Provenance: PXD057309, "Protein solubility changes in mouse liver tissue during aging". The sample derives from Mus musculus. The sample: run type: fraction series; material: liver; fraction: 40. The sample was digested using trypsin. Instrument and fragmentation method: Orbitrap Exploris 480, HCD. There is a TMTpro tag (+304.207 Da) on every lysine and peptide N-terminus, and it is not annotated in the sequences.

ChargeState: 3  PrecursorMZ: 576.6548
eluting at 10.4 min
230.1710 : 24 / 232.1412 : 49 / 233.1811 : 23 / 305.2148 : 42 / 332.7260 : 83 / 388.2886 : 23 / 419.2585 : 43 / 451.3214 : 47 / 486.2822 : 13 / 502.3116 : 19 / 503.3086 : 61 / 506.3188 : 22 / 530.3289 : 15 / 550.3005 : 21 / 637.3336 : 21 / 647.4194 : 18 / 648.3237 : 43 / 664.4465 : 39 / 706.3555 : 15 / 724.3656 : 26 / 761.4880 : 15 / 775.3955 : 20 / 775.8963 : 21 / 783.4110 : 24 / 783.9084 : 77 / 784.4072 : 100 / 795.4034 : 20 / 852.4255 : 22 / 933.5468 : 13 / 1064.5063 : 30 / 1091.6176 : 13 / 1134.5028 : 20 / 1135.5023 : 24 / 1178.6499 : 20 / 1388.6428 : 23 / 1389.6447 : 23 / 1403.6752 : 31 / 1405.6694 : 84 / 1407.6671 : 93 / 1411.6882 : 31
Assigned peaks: {"305.2148": "whole tag", "332.7260": "y3++", "419.2585": "b1+", "451.3214": "y1+", "550.3005": "b2+", "637.3336": "b3+", "647.4194": "y3-NH3+", "664.4465": "y3+", "706.3555": "b4-H2O+", "724.3656": "b4+", "795.4034": "b5+", "852.4255": "b6+", "933.5468": "y6+", "1064.5063": "b8+", "1091.6176": "y8+", "1178.6499": "y9+"}
Plausible peptides:
1) NMSSAGPDGRK, probability 0.99
Modifications: only the fixed ones | Theoretical neutral mass: 1726.9281 Da | Precursor error: +8.3 ppm | Intensity explained: 35% | Cleavages seen: 8 of 10 | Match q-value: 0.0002 | Residues whose order the peaks leave open: P7-D8, G9-R10